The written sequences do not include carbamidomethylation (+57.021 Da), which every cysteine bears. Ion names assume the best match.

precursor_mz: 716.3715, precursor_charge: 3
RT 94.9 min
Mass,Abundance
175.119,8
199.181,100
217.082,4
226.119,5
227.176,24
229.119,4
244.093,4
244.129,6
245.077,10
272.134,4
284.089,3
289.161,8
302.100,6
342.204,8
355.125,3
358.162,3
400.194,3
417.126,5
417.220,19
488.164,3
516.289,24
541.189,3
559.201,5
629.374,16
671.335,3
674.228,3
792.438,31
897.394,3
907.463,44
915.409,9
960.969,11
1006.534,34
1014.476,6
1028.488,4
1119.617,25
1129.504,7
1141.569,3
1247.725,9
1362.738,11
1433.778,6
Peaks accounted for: y1 = 175.119, y2 = 289.161, y3 = 417.220, y4 = 516.289, y5 = 629.374, y6 = 792.438, y7 = 907.463, y8 = 1006.534, y9 = 1119.617, y11 = 1362.738, y12 = 1433.778, y17 2+ = 960.969, b2 = 227.176, b3 = 342.204, b10 = 1028.488, b11 = 1141.569, y2-NH3 = 272.134, y3-NH3 = 400.194, a2 = 199.181, internal DE-CO = 217.082, internal ID = 229.119, internal GDA = 244.093, internal DK = 244.129, internal DE = 245.077, internal DEG-H2O = 284.089, internal DEG = 302.100, internal IDE = 358.162, internal DEGD = 417.126
Putative peptide: IIDEGDAADKLVDYLVQNR, probability 0.99
PTMs: none | Precursor mass error: +1.0 ppm | Share of listed intensity explained: 88% | Bond coverage: 13 of 18 | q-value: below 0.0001 | Measured neutral mass: 2146.093 Da | Stretches of unproven order: E4-A7, D9-K10

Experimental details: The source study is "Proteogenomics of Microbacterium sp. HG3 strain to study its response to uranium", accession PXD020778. Sample: Microbacterium sp. Digestion: trypsin. Measurements were performed with Q Exactive HF as the instrument.